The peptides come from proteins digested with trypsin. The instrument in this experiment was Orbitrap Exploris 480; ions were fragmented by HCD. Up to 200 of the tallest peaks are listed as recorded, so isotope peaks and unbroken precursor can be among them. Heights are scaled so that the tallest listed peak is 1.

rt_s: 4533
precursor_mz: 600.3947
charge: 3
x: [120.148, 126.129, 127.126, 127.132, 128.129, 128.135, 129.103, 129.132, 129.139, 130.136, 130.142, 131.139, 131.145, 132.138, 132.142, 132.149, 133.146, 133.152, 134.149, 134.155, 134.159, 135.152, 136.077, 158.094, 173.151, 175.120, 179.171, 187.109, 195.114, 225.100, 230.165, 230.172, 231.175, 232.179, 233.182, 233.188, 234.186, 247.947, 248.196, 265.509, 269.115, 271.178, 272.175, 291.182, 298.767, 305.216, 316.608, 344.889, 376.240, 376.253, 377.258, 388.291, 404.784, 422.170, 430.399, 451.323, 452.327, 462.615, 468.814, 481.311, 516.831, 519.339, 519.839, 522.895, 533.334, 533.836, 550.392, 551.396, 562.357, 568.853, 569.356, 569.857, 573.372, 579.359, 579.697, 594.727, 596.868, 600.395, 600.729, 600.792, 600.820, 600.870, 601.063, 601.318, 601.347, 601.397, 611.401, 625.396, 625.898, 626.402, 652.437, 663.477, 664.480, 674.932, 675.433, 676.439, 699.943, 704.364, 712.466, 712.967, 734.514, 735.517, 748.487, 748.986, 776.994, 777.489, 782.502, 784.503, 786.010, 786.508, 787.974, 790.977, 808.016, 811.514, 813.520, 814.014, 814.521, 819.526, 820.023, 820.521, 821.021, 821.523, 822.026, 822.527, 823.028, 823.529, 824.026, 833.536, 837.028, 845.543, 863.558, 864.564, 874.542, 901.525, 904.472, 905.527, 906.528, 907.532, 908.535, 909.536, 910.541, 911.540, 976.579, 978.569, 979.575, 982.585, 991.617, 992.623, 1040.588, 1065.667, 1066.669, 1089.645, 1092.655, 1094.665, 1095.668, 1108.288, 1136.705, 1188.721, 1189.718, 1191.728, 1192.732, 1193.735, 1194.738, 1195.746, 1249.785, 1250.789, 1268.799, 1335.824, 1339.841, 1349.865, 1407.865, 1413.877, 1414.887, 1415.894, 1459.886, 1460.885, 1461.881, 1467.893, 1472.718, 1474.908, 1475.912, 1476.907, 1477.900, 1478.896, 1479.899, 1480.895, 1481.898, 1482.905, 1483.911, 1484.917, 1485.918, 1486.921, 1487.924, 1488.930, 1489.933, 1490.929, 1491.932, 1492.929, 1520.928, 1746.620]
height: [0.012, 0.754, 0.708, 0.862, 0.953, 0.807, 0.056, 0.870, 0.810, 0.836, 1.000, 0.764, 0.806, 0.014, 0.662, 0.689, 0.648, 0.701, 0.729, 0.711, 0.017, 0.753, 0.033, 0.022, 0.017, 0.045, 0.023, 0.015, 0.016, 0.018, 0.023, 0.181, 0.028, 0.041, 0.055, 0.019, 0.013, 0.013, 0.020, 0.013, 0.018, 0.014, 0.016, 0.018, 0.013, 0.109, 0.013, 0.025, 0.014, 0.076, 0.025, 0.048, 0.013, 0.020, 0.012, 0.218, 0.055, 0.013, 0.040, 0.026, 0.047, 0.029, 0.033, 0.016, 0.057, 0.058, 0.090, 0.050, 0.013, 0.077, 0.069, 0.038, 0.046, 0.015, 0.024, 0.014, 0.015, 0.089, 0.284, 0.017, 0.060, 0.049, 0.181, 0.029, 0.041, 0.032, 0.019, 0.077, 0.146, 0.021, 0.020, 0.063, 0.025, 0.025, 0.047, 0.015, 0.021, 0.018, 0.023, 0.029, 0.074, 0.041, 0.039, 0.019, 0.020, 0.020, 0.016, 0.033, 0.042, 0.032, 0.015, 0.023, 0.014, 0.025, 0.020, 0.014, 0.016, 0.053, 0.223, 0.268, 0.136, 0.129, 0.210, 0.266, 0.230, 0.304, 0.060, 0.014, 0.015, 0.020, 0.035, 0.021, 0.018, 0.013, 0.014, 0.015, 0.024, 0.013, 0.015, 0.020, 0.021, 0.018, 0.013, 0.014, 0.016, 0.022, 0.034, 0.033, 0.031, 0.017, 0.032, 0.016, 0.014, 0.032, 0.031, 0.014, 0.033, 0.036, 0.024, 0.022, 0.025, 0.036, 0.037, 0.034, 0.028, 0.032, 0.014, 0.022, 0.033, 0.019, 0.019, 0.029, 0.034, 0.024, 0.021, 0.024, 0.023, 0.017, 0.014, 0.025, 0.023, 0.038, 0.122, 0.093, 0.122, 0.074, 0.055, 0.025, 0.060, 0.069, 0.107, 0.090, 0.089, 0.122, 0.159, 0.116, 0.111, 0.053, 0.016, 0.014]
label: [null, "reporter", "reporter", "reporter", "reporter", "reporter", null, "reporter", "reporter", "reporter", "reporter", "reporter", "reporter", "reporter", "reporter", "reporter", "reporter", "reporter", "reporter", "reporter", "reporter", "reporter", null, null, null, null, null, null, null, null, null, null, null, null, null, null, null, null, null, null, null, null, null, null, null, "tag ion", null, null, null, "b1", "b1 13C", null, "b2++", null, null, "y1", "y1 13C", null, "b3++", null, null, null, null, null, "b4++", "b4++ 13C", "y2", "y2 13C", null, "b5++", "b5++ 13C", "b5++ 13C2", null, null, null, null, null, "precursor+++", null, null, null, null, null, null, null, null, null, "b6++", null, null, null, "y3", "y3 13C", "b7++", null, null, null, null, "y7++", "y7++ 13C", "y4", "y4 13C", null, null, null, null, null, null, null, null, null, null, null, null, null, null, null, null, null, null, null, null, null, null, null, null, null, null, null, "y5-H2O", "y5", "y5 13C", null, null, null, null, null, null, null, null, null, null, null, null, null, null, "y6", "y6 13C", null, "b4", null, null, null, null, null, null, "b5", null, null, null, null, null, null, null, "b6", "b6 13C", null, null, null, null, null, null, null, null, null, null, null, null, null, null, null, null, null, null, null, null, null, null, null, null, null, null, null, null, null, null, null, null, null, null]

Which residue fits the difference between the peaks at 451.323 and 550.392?
Observed difference: 99.069. Matching residue: valine (V). Residue mass: 99.068.

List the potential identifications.
(tmtpro)-AK(tmtpro)QEALVK(tmtpro) - 0.99

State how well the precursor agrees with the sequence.
By calculation the m/z is 600.3905, which means an error of +6.9 ppm.

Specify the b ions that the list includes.
b1, b2, b3, b4, b5, b6 and b7.